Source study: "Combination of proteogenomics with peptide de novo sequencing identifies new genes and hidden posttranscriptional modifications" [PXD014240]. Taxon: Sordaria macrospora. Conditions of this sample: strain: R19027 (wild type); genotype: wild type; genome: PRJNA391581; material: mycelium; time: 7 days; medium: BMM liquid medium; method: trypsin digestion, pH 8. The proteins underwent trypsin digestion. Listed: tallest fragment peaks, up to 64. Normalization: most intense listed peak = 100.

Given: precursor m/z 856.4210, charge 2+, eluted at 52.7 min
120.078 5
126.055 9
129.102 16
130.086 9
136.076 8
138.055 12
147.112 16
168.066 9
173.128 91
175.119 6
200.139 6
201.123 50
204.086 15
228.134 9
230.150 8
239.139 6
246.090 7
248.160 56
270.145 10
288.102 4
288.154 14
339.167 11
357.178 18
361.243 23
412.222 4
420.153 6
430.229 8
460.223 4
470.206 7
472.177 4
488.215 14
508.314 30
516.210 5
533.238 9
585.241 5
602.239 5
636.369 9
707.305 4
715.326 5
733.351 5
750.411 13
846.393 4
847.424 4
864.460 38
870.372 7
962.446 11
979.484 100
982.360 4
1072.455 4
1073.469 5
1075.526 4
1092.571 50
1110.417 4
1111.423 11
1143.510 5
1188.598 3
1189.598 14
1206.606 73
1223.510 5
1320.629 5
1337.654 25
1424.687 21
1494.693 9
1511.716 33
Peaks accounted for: 147.11 y1, 248.16 y2, 361.24 y3, 508.31 y4, 636.37 y5, 750.41 y6, 864.46 y7, 979.48 y8, 1092.57 y9, 1206.61 y10, 1337.65 y11, 1424.69 y12, 1511.72 y13, 201.12 b2, 288.15 b3, 733.35 b7, 129.10 y1-H2O, 130.09 y1-NH3, 230.15 y2-H2O, 962.45 y8-NH3, 1075.53 y9-NH3, 1188.60 y10-H2O, 1189.60 y10-NH3, 1320.63 y11-NH3, 1494.69 y13-NH3, 270.15 b3-H2O, 357.18 b4-H2O, 488.22 b5-H2O, 173.13 a2, 847.42 parent-H2O++, 200.14 int NL-CO, 228.13 int NL, 246.09 int MN, 420.15 int SSMN, 472.18 int DNNQ, 120.08 immonium F
Interpretation: SISSMNLDNNQFITK - very high
Calculated mass: 1710.8247 Da | Backbone bonds with an ion: 13 of 14 | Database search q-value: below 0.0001 | Protein: Uncharacterized protein (SMACR_05542, A0A8S9A1P9) | Protein's organism: Sordaria macrospora | Neutral mass: 1710.827 Da